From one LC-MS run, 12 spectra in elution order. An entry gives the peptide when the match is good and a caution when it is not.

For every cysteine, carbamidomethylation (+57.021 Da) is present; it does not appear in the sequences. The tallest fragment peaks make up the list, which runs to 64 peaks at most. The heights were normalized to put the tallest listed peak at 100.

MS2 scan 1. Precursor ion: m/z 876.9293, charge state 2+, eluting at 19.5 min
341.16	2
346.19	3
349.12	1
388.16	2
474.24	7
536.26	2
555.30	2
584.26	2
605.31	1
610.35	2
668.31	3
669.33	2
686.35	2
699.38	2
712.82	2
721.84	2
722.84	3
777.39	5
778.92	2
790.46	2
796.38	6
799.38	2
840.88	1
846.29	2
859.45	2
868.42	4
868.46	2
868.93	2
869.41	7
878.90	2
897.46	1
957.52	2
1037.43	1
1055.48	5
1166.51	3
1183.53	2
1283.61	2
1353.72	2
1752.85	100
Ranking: {"AQLSAVQCVQGHQGNR": "90%"}
Peak annotations:
- 346.19: y3
- 474.24: y4
- 796.38: y7
- 1055.48: y9
- 1183.53: y10
- 777.39: y14++
- 1166.51: y10-NH3
- 868.42: p-NH3++
- 1752.85: p

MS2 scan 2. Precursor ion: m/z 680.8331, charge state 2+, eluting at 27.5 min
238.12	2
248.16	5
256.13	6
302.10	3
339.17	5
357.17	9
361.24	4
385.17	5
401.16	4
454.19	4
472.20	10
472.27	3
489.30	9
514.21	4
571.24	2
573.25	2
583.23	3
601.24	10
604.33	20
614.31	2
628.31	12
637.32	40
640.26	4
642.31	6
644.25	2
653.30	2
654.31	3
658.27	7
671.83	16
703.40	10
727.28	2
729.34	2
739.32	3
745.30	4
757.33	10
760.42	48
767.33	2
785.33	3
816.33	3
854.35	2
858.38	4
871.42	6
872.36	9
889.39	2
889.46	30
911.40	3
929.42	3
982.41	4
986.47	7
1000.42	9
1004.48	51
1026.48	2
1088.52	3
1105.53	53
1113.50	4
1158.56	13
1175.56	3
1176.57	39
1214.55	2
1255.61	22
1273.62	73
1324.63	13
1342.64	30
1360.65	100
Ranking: {"SPATDEGVDQITK": "99%"}
Peak annotations:
- 248.16: y2
- 361.24: y3
- 489.30: y4
- 604.33: y5
- 703.40: y6
- 760.42: y7
- 889.46: y8
- 1004.48: y9
- 1105.53: y10
- 1176.57: y11
- 1273.62: y12
- 637.32: y12++
- 256.13: b3
- 357.17: b4
- 472.20: b5
- 601.24: b6
- 658.27: b7
- 757.33: b8
- 872.36: b9
- 1000.42: b10
- 1113.50: b11
- 1214.55: b12
- 472.27: y4-NH3
- 1158.56: y11-H2O
- 1255.61: y12-H2O
- 628.31: y12-H2O++
- 238.12: b3-H2O
- 339.17: b4-H2O
- 454.19: b5-H2O
- 583.23: b6-H2O
- 640.26: b7-H2O
- 739.32: b8-H2O
- 854.35: b9-H2O
- 982.41: b10-H2O
- 573.25: a6
- 729.34: a8
- 671.83: p-H2O++
- 1360.65: p
- 302.10: int. DEG
- 385.17: int. PATD
- 401.16: int. DEGV
- 514.21: int. PATDE
- 571.24: int. PATDEG

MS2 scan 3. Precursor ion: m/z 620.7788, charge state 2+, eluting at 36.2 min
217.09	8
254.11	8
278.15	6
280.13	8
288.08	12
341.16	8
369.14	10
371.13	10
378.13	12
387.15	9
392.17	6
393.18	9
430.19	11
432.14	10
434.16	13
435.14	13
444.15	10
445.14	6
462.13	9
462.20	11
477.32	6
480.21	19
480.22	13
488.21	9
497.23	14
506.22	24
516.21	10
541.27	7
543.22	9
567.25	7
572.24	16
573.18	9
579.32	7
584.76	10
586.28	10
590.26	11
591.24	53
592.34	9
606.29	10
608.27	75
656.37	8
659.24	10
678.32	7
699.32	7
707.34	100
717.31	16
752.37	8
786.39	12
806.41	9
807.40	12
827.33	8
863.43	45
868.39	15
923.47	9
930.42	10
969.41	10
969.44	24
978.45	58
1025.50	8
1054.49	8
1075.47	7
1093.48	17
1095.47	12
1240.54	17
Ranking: {"FDDGVVQSDMK": "99%"}
Peak annotations:
- 278.15: y2
- 393.18: y3
- 480.21: y4
- 608.27: y5
- 707.34: y6
- 806.41: y7
- 863.43: y8
- 978.45: y9
- 1093.48: y10
- 378.13: b3
- 435.14: b4
- 462.20: y4-H2O
- 590.26: y5-H2O
- 591.24: y5-NH3
- 1075.47: y10-H2O
- 516.21: b5-H2O
- 1240.54: p
- 288.08: int. DDG
- 387.15: int. DDGV
- 430.19: int. VQSD

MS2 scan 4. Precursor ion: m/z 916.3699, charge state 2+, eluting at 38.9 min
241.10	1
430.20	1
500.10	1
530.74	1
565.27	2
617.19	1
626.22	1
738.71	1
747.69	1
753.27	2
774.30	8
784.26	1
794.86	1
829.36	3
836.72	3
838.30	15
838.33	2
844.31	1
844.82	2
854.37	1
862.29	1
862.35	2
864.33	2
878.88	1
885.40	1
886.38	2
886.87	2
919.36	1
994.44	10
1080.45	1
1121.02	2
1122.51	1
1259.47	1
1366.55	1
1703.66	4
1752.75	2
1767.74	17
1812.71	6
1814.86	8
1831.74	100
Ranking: {"KWDYCQIPDCDGM(ox)K": "90%"}
Peak annotations:
- 626.22: y5
- 838.30: y7
- 1703.66: y13
- 430.20: b3
- 994.44: b7
- 1366.55: b10
- 774.30: y7-CH4SO
- 864.33: b6-NH3
- 1831.74: p

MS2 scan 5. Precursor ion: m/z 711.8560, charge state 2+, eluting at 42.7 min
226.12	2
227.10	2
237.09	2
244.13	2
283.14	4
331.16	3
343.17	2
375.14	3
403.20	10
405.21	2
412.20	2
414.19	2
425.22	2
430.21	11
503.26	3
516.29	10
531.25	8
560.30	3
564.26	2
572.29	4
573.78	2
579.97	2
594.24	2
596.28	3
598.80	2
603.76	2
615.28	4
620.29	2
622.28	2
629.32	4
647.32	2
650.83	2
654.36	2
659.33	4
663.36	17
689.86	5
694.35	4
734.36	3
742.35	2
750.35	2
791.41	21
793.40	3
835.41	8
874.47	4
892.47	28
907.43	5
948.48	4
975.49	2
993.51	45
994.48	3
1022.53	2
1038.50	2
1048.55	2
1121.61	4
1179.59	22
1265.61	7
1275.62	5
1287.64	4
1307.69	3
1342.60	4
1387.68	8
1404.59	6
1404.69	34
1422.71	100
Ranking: {"DKWTTQFIGGNR": "99%"}
Peak annotations:
- 403.20: y4
- 516.29: y5
- 663.36: y6
- 791.41: y7
- 892.47: y8
- 993.51: y9
- 1179.59: y10
- 1307.69: y11
- 654.36: y11++
- 244.13: b2
- 430.21: b3
- 531.25: b4
- 907.43: b7
- 975.49: y9-H2O
- 226.12: b2-H2O
- 227.10: b2-NH3
- 412.20: b3-H2O
- 615.28: b5-NH3
- 742.35: b6-H2O
- 503.26: a4
- 1422.71: p
- 331.16: int. TTQ

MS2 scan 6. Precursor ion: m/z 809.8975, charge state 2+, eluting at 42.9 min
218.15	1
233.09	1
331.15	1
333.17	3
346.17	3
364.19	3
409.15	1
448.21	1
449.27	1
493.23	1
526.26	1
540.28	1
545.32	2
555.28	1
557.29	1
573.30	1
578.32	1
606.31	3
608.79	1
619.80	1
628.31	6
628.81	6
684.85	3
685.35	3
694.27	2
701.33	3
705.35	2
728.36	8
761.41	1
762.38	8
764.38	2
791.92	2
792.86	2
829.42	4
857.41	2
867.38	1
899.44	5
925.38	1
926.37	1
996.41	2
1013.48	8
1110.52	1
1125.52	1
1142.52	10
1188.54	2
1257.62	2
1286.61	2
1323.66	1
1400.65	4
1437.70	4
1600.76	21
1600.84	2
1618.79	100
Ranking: {"YSLIENHGCLVDAK": "50%", "YSIIENHGCLVDAK": "50%"}
Peak annotations for the first candidate:
- 218.15: y2
- 333.17: y3
- 545.32: y5
- 705.35: y6
- 762.38: y7
- 899.44: y8
- 1013.48: y9
- 1142.52: y10
- 628.31: y11++
- 684.85: y12++
- 728.36: y13++
- 364.19: b3
- 606.31: b5
- 857.41: b7
- 1286.61: b11
- 701.33: b12++
- 619.80: y11-NH3++
- 1437.70: y13-H2O
- 233.09: b2-H2O
- 346.17: b3-H2O
- 1618.79: p
- 628.81: y11++ isotope
- 685.35: y12++ isotope

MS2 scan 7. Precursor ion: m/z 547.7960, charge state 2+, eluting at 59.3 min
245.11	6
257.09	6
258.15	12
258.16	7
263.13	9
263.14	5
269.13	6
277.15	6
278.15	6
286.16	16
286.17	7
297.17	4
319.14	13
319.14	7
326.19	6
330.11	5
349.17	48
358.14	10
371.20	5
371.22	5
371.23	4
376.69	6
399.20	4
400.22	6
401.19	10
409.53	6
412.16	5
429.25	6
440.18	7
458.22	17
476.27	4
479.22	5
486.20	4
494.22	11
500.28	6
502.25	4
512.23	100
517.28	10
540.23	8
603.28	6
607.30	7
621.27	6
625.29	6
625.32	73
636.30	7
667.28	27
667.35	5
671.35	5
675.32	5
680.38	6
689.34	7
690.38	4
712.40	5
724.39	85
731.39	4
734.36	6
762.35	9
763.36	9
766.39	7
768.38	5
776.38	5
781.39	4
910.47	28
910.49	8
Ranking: {"AIWVIYSDK": "99%"}
Peak annotations:
- 349.17: y3
- 512.23: y4
- 625.32: y5
- 724.39: y6
- 910.47: y7
- 371.20: b3
- 245.11: y2-NH3
- 494.22: y4-H2O
- 607.30: y5-H2O
- 277.15: int. IY

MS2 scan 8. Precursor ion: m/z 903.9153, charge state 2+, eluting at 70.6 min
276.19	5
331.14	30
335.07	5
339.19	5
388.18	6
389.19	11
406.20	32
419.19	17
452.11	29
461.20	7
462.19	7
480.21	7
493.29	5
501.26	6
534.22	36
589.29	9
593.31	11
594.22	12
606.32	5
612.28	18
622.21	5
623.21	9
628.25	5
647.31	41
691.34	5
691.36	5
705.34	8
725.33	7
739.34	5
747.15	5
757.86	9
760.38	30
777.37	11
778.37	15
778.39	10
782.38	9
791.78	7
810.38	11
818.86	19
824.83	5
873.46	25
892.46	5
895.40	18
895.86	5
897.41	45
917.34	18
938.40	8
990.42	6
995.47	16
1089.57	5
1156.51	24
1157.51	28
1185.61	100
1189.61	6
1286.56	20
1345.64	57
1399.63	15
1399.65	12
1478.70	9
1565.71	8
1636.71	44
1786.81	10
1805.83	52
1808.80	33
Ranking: {"AVCMCPSQLLLDEDR": "99%"}
Peak annotations:
- 419.19: y3
- 534.22: y4
- 647.31: y5
- 760.38: y6
- 873.46: y7
- 501.26: y8++
- 1185.61: y10
- 593.31: y10++
- 1345.64: y11
- 1636.71: y13
- 818.86: y13++
- 331.14: b3
- 462.19: b4
- 622.21: b5
- 917.34: b8-NH3
- 594.22: a5
- 895.40: p-NH3++
- 452.11: int. CMC

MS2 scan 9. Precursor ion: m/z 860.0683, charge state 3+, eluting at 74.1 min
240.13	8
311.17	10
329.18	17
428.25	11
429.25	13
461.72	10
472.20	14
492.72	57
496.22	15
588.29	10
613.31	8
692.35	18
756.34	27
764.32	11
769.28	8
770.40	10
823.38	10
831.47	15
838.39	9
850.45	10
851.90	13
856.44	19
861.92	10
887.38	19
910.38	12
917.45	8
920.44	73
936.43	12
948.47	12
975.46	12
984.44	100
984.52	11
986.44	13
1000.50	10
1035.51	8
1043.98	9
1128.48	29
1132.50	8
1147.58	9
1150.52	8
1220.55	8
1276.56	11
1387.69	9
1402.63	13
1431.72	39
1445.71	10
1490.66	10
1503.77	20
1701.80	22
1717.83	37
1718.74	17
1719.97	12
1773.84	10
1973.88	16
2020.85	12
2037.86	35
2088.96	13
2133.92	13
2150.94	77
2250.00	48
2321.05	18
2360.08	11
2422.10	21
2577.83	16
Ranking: {"GVTAVIGNHYYQFGSPMIM(ox)MM(ox)AK": "50%", "GVTAVIGNHYYQFGSPMIM(ox)M(ox)MAK": "45%"}
Peak annotations for the first candidate:
- 496.22: y4
- 756.34: y6
- 887.38: y7
- 984.44: y8
- 492.72: y8++
- 1128.48: y10
- 2037.86: y17
- 2150.94: y18
- 2250.00: y19
- 2321.05: y20
- 2422.10: y21
- 329.18: b4
- 428.25: b5
- 588.29: b11++
- 692.35: y6-CH4SO
- 823.38: y7-CH4SO
- 920.44: y8-CH4SO
- 2020.85: y17-NH3
- 2133.92: y18-NH3
- 240.13: b3-H2O
- 311.17: b4-H2O

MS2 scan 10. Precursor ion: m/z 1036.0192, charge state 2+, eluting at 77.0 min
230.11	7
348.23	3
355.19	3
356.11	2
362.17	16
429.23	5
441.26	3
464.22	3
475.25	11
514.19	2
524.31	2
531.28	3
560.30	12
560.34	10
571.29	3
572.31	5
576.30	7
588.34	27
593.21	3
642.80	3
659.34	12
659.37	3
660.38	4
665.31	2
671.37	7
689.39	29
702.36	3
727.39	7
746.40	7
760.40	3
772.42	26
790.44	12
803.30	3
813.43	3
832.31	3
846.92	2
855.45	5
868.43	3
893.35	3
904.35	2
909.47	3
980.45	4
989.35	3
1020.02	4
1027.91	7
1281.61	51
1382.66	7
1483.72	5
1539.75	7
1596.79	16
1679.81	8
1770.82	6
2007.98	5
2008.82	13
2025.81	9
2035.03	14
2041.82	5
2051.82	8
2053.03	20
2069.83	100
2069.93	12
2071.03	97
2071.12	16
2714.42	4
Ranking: {"FDVILTTPQM(ox)YSVGDAGLK": "99%"}
Peak annotations:
- 560.30: y6
- 659.37: y7
- 746.40: y8
- 909.47: y9
- 1281.61: y12
- 1382.66: y13
- 1483.72: y14
- 1596.79: y15
- 855.45: y16++
- 362.17: b3
- 475.25: b4
- 588.34: b5
- 689.39: b6
- 790.44: b7
- 846.92: y16-NH3++
- 671.37: b6-H2O
- 772.42: b7-H2O
- 560.34: a5
- 2071.03: p

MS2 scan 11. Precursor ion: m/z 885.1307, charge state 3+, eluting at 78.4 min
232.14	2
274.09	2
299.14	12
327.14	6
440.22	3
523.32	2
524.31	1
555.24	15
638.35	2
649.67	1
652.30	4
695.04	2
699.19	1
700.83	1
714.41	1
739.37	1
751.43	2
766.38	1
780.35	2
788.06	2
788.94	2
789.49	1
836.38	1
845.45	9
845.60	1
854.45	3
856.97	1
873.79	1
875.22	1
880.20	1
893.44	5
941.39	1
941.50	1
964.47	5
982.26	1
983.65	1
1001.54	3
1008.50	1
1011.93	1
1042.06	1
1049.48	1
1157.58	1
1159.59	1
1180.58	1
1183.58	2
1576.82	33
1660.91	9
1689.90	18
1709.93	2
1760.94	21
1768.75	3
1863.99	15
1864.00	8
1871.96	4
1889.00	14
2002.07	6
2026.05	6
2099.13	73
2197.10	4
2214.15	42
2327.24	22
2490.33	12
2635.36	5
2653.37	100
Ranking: {"YYIDPLQAIPSSAVVAHDIRPDGR": "90%"}
Peak annotations:
- 232.14: y2
- 1576.82: y15
- 1689.90: y16
- 845.45: y16++
- 1760.94: y17
- 1889.00: y18
- 2002.07: y19
- 1001.54: y19++
- 2099.13: y20
- 2214.15: y21
- 2327.24: y22
- 327.14: b2
- 440.22: b3
- 555.24: b4
- 652.30: b5
- 893.44: b7
- 964.47: b8
- 1871.96: y18-NH3
- 1157.58: b10-NH3
- 299.14: a2
- 2653.37: p
- 523.32: int. PLQAI

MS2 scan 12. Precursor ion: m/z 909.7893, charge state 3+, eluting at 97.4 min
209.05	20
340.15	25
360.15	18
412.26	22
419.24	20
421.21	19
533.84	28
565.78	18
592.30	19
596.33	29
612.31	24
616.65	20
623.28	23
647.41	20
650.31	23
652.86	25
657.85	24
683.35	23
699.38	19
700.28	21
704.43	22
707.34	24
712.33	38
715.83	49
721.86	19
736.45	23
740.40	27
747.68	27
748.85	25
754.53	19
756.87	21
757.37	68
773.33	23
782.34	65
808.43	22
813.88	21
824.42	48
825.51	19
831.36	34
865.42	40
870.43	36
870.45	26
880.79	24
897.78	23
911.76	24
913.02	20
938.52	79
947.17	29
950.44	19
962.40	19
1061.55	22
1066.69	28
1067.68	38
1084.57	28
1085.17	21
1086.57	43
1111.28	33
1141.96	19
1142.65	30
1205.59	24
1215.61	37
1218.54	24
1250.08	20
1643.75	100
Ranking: {"VKDVVENVDPQSMAMFISAAFFPGK": "60%"}
Peak annotations:
- 824.42: y8
- 1084.57: y10
- 1215.61: y11
- 865.42: y16++
- 612.31: b11++
- 756.87: b14++
- 1643.75: b15
- 712.33: b13-H2O++
- 813.88: b15-NH3++

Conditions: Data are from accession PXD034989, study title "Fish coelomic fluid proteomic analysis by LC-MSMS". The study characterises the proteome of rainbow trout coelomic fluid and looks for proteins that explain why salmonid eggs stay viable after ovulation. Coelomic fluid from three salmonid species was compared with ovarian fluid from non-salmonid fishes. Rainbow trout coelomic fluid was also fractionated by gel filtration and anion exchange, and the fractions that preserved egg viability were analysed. Digestion was done with trypsin. For these measurements the instrument was timsTOF Pro.